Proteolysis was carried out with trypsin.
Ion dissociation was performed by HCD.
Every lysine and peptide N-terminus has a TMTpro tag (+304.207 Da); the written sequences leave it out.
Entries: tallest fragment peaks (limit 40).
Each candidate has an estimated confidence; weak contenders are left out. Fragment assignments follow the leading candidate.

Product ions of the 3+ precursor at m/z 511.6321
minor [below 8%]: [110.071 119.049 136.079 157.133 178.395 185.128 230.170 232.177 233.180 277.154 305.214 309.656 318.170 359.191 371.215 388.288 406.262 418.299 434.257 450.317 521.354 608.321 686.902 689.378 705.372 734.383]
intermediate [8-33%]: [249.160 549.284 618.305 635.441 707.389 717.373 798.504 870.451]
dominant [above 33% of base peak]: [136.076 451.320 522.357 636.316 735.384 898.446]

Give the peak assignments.
immonium Y = 136.08, LA-CO internal = 157.13, LA internal = 185.13, YL-CO internal = 249.16, YL internal = 277.15, intact tag = 305.21, a1 = 406.26, b1 = 434.26, y1 = 451.32, y2 = 522.36, b2 = 549.28, a3 = 608.32, b3-H2O = 618.31, y3 = 635.44, b3 = 636.32, a4 = 707.39, b4-H2O = 717.37, b4 = 735.38, y4 = 798.50, a5 = 870.45, b5 = 898.45

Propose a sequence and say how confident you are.
EDSVYLAK
How sure: near certain, 99%
Alternatives: none in contention

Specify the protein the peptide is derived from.
Protein BMH1 (BMH1, P29311), residues 6 to 13 (not unique: other genes encoding it, 1).

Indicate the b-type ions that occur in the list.
b1, b2, b3, b4 and b5.

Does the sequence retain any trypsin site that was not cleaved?
Count: 0.

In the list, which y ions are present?
y1, y2, y3 and y4.